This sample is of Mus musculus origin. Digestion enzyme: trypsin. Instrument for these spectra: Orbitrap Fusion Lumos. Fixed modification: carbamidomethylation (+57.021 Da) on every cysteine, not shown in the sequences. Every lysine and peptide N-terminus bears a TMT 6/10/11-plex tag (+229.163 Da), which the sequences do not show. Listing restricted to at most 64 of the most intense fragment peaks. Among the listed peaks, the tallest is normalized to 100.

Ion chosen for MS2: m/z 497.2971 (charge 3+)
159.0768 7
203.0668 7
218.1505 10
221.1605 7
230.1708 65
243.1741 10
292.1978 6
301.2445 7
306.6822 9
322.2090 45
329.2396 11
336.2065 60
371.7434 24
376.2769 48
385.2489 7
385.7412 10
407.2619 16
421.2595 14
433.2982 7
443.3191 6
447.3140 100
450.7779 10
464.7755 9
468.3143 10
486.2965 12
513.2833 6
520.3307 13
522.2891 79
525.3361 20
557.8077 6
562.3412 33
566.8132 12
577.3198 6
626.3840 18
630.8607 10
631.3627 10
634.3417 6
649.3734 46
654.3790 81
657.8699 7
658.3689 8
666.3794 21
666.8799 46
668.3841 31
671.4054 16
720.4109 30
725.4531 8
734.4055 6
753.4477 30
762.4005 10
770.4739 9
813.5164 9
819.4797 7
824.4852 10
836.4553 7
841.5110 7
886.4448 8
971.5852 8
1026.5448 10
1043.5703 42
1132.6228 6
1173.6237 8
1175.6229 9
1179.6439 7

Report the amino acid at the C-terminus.
Lysine, i.e. K.

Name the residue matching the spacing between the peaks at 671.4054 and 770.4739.
The spacing comes out at 99.0685. That corresponds to valine (V), residue mass 99.0684.

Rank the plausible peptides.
{"VRGEVASDAK": 0.99}

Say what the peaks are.
internal AS (159.0768); internal SD (203.0668); cleaved tag (230.1708); b2^2 (243.1741); a1 (301.2445); b1 (329.2396); b4^2 (336.2065); y1 (376.2769); b5^2 (385.7412); b6^2 (421.2595); y2 (447.3140); b7^2 (464.7755); b2-NH3 (468.3143); b8-H2O^2 (513.2833); b8^2 (522.2891); b3-NH3 (525.3361); b9^2 (557.8077); y3 (562.3412); y4-H2O (631.3627); y4 (649.3734); b4-NH3 (654.3790); b4 (671.4054); y5 (720.4109); b5-NH3 (753.4477); b5 (770.4739); a6 (813.5164); y6 (819.4797); b6-NH3 (824.4852); b6 (841.5110); b8-NH3 (1026.5448); b8 (1043.5703)
Likely interfering peptide: AFEGQAHSGK, 3+, precursor 497.28. Ions: y2 (433.2982); y3 (520.3307); b3 (577.3198); b4 (634.3417); b5 (762.4005)